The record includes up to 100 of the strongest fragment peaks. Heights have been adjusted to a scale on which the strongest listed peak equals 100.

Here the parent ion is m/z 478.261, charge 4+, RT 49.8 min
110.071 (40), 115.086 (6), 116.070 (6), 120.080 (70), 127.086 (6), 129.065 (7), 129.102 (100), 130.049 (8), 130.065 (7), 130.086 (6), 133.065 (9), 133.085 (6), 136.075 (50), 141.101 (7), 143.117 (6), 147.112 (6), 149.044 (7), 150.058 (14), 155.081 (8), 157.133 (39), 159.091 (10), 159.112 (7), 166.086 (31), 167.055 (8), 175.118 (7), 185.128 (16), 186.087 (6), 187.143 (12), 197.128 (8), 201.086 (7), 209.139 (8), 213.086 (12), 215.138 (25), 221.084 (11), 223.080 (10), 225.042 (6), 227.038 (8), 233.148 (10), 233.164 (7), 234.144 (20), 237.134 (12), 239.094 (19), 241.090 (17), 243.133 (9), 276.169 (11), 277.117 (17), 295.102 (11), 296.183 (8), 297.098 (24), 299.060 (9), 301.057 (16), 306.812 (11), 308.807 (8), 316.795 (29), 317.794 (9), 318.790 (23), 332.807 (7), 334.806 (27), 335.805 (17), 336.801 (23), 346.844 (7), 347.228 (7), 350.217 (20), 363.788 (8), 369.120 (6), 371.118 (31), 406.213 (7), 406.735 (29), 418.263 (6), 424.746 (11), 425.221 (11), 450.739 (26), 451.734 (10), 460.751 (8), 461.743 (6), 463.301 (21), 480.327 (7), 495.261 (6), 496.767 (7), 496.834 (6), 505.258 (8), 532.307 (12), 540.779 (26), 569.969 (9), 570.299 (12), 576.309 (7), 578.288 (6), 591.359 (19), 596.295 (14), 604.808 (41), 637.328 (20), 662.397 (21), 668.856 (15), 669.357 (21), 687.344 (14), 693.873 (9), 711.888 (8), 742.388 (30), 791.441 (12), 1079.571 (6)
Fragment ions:
y1	175.118
y8++	461.743
y9++	505.258
y10++	540.779
y11++	604.808
y12++	668.856
y13++	742.388
y13+++	495.261
b2	185.128
y6-NH3	687.344
y11-NH3++	596.295
b7-H2O++	406.735
a2	157.133
imm(F)	120.080
y12++ M+1	669.357
First choice: ALEIFKQASAFSRASQR
Confidence in the match: near certain, 99%
Formula: C84H136N26O25
Calculated mass: 1909.0170 Da
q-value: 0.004
From protein: Transforming growth factor-beta-induced protein ig-h3 (TGFBI, Q15582)
Organism: Homo sapiens
Neutral mass: 1909.015 Da

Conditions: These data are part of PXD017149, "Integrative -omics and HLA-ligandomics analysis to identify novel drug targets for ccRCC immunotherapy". This sample is of Homo sapiens origin. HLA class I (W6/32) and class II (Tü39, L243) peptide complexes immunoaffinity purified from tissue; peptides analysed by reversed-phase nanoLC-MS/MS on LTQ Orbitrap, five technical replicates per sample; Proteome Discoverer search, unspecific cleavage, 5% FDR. Sample conditions: material: tumor tissue; clinical group: clear cell renal cell carcinoma; extract: HLA class II peptides (Tü39 and L243 immunoprecipitation). No protease step here; the peptides were measured undigested. Tandem mass spectra were obtained on LTQ Orbitrap by means of HCD fragmentation.